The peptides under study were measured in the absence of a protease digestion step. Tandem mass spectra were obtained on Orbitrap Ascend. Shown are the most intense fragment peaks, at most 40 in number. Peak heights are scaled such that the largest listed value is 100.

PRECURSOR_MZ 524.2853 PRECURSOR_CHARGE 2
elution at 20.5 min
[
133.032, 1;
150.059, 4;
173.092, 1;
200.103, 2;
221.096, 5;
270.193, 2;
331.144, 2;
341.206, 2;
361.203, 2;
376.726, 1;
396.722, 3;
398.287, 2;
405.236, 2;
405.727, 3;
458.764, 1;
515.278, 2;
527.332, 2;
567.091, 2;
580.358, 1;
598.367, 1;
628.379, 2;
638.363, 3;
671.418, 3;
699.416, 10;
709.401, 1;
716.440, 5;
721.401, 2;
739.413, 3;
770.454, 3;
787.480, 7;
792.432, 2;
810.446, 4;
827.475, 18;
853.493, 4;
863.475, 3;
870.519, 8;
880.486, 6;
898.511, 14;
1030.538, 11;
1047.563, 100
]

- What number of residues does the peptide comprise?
  The peptide is 9 residues long.

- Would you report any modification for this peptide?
  Modifications to report: none.

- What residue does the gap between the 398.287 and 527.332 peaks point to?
  Delta = 129.045; match: glutamate (E) (residue mass 129.043).

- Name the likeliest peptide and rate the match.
  * RIKETAQAM (near certain)

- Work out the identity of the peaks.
  y1	150.06
y2	221.10
b2	270.19
y3-18	331.14
b6-18^2+	341.21
b3	398.29
b7-18^2+	405.24
b7-17^2+	405.73
parent-18^2+	515.28
b4	527.33
b5	628.38
a6	671.42
b6	699.42
b7-17	810.45
b7	827.48
a8	870.52
b8	898.51
parent	1047.56

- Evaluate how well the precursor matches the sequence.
  Theoretical m/z 524.2844; mass error +1.7 ppm.

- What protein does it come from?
  Exostosin-2 (EXT2, Q93063), residues 166 to 174.